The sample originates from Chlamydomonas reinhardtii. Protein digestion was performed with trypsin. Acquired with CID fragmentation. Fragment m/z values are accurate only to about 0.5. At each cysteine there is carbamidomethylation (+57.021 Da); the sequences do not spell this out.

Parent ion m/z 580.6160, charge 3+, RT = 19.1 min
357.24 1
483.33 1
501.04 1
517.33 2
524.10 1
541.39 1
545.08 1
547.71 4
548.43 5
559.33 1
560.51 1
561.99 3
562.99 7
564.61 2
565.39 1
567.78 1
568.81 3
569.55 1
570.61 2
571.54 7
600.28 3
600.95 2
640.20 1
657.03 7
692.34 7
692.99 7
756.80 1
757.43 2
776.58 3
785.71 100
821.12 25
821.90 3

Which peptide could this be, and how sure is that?
VAGEALAYAHDTQHEK (confident, 99%)

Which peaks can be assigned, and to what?
785.71 -> y14++, 821.12 -> y15++, 692.34 -> y12++, 657.03 -> y11++

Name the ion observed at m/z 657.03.
Peak at m/z 657.03, assigned y11++: the last 11 residues (LAYAHDTQHEK), charge 2+.

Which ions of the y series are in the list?
y11, y12, y14 and y15.

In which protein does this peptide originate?
26S proteasome non-ATPase regulatory subunit 1 homolog (CHLRE_17g727950v5, A0A2K3CQS9), residues 544 to 559.

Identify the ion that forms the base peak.
Ion: y14++. m/z: 785.71. Corresponds to the last 14 residues (GEALAYAHDTQHEK), charge 2+.